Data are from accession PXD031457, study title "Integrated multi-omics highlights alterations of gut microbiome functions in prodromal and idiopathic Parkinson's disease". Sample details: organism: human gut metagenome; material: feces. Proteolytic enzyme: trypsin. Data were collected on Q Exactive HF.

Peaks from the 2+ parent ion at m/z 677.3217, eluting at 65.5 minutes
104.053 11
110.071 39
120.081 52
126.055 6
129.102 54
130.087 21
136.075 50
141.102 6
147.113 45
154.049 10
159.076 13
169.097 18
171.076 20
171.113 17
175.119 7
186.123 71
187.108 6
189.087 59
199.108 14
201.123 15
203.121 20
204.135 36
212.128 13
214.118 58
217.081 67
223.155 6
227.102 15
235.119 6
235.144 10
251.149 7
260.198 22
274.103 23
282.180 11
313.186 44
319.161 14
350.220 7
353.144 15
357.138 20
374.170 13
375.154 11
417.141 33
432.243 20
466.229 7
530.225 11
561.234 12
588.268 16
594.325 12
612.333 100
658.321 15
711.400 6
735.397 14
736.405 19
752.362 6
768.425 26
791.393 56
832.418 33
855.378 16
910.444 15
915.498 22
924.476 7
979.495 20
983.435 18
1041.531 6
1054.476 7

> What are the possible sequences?
SEGTFGVPM[Oxidation]GDLK
Probability: 99%
Alternatives: none

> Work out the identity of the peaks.
147.11 = y1+ +K | 260.20 = y2+ +L | 432.24 = y4+ +GD | 832.42 = y8+ | 979.50 = y9+ +F | 217.08 = b2+ +SE | 274.10 = b3+ +G | 375.15 = b4+ +T | 129.10 = y1-H2O+ | 130.09 = y1-NH3+ | 612.33 = y6-CH4SO+ | 658.32 = y6-H2O+ | 711.40 = y7-CH4SO+ | 768.43 = y8-CH4SO+ | 915.50 = y9-CH4SO+ | 357.14 = b4-H2O+ | 561.23 = b6-H2O+ | 189.09 = a2+ | 417.14 = internal PM[Oxidation]GD | 530.23 = internal PM[Oxidation]GDL | 104.05 = immonium M | 120.08 = immonium F

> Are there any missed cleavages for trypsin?
It has none.